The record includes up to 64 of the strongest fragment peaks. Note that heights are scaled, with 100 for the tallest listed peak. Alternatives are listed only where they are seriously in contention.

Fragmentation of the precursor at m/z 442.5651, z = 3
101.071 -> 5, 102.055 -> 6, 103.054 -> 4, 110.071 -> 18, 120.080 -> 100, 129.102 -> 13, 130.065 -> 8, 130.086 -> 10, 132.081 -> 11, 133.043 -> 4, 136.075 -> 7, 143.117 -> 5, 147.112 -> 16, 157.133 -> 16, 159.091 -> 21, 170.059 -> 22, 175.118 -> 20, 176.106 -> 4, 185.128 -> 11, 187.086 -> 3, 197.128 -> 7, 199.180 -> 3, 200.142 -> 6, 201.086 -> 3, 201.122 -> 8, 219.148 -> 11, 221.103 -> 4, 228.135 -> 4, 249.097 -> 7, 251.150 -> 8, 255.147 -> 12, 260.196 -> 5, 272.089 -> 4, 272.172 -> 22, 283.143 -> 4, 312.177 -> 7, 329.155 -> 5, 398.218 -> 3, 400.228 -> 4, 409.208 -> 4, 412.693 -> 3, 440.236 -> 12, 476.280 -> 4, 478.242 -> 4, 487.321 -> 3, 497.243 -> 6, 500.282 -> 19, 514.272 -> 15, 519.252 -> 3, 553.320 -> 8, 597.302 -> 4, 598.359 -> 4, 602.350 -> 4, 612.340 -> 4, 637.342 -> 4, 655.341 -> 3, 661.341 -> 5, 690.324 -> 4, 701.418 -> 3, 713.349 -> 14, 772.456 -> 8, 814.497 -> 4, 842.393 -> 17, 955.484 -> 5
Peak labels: y1 +R = 175.118, y2 +H = 312.177, y3 +Q = 440.236, y4 +I = 553.320, y5 +C(cam) = 713.349, y6 +E = 842.393, y7 +L = 955.484, y7++ = 478.242, y6-H2O++ = 412.693, a2 = 272.172, imm(Q) = 101.071, imm(E) = 102.055, imm(H) = 110.071, imm(C(cam)) = 133.043, imm(W) = 159.091
Top candidate: WLALEC(cam)IQHR (99%)
Modifications: carbamidomethylation on C6 | Formula: C59H92N18O15S | Calculated mass: 1324.6710 Da | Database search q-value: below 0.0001 | Protein's organism: Mytilus edulis | Neutral mass: 1324.673 Da

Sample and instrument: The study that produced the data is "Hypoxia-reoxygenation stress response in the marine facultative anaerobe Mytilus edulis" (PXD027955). organism=Mytilus edulis. Sample details: material: digestive gland mitochondria; extract: phosphoprotein enrichment; treatment: hypoxia-reoxygenation (10 min anoxia, 15 min reoxygenation). Proteins were cut into peptides with trypsin. Acquired on Q Exactive.